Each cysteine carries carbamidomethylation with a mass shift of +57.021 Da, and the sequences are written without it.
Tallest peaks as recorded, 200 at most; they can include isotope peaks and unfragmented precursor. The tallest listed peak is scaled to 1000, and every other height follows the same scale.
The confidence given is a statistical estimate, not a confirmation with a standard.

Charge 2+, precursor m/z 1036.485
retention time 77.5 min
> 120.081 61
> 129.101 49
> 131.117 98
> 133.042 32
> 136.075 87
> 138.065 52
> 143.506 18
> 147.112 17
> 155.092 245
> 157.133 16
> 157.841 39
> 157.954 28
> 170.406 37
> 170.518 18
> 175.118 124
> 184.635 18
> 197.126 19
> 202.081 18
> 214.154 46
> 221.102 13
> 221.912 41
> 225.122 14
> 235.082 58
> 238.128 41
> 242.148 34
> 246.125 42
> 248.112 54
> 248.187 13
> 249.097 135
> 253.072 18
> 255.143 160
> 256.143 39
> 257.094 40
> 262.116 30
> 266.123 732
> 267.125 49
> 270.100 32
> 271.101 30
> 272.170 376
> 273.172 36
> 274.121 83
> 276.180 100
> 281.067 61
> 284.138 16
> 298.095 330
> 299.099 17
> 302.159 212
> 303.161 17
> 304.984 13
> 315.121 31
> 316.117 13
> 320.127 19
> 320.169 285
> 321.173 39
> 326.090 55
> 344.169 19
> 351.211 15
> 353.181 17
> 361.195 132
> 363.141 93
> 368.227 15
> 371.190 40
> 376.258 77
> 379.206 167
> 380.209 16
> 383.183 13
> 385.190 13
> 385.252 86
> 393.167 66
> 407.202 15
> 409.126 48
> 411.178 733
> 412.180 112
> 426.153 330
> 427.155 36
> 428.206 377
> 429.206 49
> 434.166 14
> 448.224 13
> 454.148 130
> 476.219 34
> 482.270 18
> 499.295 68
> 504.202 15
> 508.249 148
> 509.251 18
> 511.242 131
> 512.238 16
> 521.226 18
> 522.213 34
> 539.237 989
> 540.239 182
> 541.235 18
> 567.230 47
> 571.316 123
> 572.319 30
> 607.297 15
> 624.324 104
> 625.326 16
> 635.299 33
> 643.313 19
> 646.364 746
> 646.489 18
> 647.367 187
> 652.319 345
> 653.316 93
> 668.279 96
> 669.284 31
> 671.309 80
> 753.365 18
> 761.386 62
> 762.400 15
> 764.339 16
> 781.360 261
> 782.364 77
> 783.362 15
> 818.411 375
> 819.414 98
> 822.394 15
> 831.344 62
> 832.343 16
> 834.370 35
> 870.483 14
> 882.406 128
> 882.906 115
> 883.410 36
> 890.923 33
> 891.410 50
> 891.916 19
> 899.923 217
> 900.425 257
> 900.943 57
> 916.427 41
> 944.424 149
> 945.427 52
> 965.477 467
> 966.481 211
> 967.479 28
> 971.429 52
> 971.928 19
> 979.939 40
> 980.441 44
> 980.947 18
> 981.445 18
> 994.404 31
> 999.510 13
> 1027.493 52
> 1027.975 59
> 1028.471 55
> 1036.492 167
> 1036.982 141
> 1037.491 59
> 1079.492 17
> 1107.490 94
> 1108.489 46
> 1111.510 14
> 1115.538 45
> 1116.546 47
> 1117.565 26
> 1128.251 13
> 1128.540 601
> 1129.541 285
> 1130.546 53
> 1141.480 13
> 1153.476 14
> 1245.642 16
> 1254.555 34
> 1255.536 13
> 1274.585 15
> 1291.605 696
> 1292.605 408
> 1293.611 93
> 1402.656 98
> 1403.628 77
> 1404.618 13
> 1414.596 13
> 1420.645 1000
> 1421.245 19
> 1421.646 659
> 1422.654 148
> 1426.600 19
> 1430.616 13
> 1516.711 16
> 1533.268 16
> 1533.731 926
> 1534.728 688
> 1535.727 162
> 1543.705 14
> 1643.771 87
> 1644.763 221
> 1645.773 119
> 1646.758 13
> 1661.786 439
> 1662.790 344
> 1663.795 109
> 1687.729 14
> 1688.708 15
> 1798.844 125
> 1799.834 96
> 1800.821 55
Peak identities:
175.118 → y1 +R
272.170 → y2 +P
385.252 → y3 +L
499.295 → y4 +N
646.364 → y5 +F
761.386 → y6 +D
818.411 → y7 +G
965.477 → y8 +F
1128.540 → y9 +Y
1291.605 → y10 +Y
1420.645 → y11 +E
1533.731 → y12 +I
1661.786 → y13 +Q
1798.844 → y14 +H
899.923 → y14²⁺
979.939 → y15²⁺ +C
274.121 → b2 +IC
411.178 → b3 +H
539.237 → b4 +Q
652.319 → b5 +I
781.360 → b6 +E
944.424 → b7 +Y
1107.490 → b8 +Y
1254.555 → b9 +F
1426.600 → b11 +GD
255.143 → y2-NH3
368.227 → y3-NH3
482.270 → y4-NH3
1111.510 → y9-NH3
1274.585 → y10-NH3
1403.628 → y11-NH3
1516.711 → y12-NH3
1643.771 → y13-H2O
1644.763 → y13-NH3
822.394 → y13-H2O²⁺
890.923 → y14-H2O²⁺
891.410 → y14-NH3²⁺
971.429 → y15-NH3²⁺
393.167 → b3-H2O
521.226 → b4-H2O
522.213 → b4-NH3
635.299 → b5-NH3
764.339 → b6-NH3
246.125 → a2
383.183 → a3
511.242 → a4
624.324 → a5
753.365 → a6
916.427 → a7
1079.492 → a8
1027.975 → prec-NH3²⁺
214.154 → internal QI-CO
238.128 → internal HQ-CO
242.148 → internal QI
262.116 → internal FN
266.123 → internal HQ
270.100 → internal CH-CO
298.095 → internal CH
353.181 → internal QIE-H2O
371.190 → internal QIE
379.206 → internal HQI
426.153 → internal CHQ
434.166 → internal GDFN
508.249 → internal HQIE
120.081 → imm(F)
133.042 → imm(C(cam))
136.075 → imm(Y)
267.125 → internal HQ iso1
273.172 → y2 iso1
299.099 → internal CH iso1
380.209 → internal HQI iso1
412.180 → b3 iso1
427.155 → internal CHQ iso1
509.251 → internal HQIE iso1
540.239 → b4 iso1
625.326 → a5 iso1
647.367 → y5 iso1
782.364 → b6 iso1
783.362 → b6 iso2
819.414 → y7 iso1
891.916 → y14-NH3²⁺ iso1
900.425 → y14²⁺ iso1
945.427 → b7 iso1
966.481 → y8 iso1
967.479 → y8 iso2
971.928 → y15-NH3²⁺ iso1
980.441 → y15²⁺ iso1
980.947 → y15²⁺ iso2
981.445 → y15²⁺ iso3
1028.471 → prec-NH3²⁺ iso1
1108.489 → b8 iso1
1129.541 → y9 iso1
1130.546 → y9 iso2
1292.605 → y10 iso1
1293.611 → y10 iso2
1421.646 → y11 iso1
1422.654 → y11 iso2
1534.728 → y12 iso1
1535.727 → y12 iso2
1645.773 → y13-NH3 iso1
1662.790 → y13 iso1
1663.795 → y13 iso2
1799.834 → y14 iso1
Peptide: ICHQIEYYFGDFNLPR - very high
Chemical formula: C96H134N24O26S
Calculated mass: 2070.9622 Da
Intensity explained: 78%
Measured neutral mass: 2070.955 Da
Order not fixed by the main ion series: none

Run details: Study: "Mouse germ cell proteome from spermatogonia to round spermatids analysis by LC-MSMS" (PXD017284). The sample originates from Mus musculus. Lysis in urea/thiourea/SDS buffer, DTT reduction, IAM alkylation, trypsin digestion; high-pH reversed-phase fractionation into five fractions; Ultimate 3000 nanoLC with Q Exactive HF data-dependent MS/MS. Sample conditions: material: male germ cells; fraction: fraction 4. Proteins were digested with trypsin. Instrument: Q Exactive HF (fragmentation by HCD).